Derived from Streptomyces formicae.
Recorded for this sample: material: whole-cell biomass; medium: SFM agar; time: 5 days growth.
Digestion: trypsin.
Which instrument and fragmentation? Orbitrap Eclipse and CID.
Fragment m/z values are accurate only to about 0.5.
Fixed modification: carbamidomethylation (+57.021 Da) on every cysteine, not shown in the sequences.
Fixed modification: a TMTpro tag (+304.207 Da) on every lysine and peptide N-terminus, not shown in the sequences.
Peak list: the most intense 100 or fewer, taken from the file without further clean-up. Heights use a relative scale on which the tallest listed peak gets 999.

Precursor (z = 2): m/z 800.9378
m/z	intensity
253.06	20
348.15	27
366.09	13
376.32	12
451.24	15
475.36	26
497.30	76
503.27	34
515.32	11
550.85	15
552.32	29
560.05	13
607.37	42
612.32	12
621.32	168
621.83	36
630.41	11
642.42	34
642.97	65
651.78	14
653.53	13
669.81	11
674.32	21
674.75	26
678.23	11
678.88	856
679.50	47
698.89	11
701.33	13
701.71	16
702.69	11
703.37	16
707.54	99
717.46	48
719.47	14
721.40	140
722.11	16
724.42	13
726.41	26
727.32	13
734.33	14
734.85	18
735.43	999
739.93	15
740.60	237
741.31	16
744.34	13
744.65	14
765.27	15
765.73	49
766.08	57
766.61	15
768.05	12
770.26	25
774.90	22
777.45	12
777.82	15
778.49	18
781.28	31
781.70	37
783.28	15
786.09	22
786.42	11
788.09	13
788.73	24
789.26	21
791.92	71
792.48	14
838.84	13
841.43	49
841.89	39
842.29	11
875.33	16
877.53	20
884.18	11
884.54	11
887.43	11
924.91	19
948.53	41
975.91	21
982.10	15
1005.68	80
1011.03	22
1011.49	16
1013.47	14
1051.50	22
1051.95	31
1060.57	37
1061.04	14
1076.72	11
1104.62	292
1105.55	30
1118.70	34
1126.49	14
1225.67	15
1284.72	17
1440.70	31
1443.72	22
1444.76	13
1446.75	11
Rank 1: AVLECAGVHDIL
Reliability: near certain
PTMs: only the fixed ones
Calculated monoisotopic mass: 1599.8615 Da
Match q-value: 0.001
Taxon: Streptomyces formicae
Cleavage: one end was not made by the enzyme
Order taken from the database: A1-V2, L3-E4
Labelled peaks: b2+ = 475.36, y4+ = 497.30, b9++ = 621.32, b10++ = 678.88, b4+ = 717.46, b11++ = 735.43, parent-H2O++ = 791.92, b5+ = 877.53, b6+ = 948.53, b7+ = 1005.68, b8+ = 1104.62, b8+ isotope = 1105.55